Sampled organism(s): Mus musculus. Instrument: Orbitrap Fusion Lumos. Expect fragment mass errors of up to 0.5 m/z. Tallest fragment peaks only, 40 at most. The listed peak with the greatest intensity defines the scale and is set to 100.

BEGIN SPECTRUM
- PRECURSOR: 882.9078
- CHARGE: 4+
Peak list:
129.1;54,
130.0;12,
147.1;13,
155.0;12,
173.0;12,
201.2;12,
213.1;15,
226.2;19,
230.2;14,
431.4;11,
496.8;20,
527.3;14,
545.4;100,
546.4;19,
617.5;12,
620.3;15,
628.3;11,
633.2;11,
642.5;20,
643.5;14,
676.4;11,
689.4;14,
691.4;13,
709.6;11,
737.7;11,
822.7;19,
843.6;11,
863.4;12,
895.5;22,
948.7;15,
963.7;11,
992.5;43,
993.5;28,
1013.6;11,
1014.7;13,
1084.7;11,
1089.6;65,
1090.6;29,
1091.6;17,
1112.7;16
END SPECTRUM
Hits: unassigned